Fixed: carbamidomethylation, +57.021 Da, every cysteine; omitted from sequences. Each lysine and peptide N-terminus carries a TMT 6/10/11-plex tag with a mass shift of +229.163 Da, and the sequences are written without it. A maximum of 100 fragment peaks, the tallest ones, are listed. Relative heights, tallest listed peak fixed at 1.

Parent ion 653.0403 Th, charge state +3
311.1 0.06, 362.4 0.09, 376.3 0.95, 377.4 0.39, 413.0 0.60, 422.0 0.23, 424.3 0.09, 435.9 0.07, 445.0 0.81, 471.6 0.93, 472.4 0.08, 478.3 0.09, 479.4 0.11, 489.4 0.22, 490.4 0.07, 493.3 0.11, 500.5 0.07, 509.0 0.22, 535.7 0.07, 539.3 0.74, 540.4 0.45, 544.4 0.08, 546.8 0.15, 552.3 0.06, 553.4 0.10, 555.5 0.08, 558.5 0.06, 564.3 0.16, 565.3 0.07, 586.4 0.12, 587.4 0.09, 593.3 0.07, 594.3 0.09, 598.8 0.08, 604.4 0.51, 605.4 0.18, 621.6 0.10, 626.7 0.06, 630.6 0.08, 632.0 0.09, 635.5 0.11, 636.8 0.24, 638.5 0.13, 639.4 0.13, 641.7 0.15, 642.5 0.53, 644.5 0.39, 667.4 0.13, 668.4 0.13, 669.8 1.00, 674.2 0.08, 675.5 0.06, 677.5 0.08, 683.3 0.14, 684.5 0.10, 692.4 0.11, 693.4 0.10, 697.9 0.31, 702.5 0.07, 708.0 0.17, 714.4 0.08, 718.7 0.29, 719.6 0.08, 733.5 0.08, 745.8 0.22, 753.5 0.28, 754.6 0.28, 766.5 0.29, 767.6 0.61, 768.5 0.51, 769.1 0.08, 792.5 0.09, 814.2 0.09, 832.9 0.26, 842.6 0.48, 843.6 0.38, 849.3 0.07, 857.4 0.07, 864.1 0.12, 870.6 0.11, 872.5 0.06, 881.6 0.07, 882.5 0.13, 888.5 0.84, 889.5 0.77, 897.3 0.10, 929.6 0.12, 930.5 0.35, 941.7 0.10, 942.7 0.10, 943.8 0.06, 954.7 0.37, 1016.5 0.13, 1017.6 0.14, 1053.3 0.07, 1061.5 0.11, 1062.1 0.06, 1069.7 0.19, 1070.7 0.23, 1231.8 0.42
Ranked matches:
1) LIEVSAVQPNIANFGR: probable
Modified residues: only the fixed ones; Chemical formula: C85[13C]4H146N23[15N]O25; Calculated monoisotopic mass: 1956.0996 Da; Precursor error: -0.2 ppm; Share of listed intensity explained: 18%; Cleavages seen: 7 of 15; Protein: Folliculin-interacting protein 1 (FNIP1, Q8TF40); Protein positions: 983-998; Taxon: Homo sapiens; Stretches of unproven order: L1-S5, P9-N10, N13-R16
Interpreted peaks:
  445.0 y8++
  493.3 y4
  509.0 y9++
  558.5 y10++
  564.3 y5
  565.3 y5 13C
  594.3 y11++
  677.5 y6
  697.9 b11++
  753.5 b5-H2O
  842.6 b6
  888.5 y8
  941.7 b7
  1016.5 y9
  1069.7 b8

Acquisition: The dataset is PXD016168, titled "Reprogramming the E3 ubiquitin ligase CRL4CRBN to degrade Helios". In terms of species, the sample is from Homo sapiens. The sample: run type: fraction series; strain: Jurkat; material: cells; health: T-cell acute lymphoblastic leukemia cell line; time: 4 hours; tmt channels: vehicle (DMSO) x3, ALV1 1 µM, ALV2 1 µM; fraction: 22. The proteins underwent trypsin digestion. Spectra from Orbitrap Fusion Lumos, fragmentation method CID. Low-resolution MS/MS; allow 0.5 m/z on fragment masses.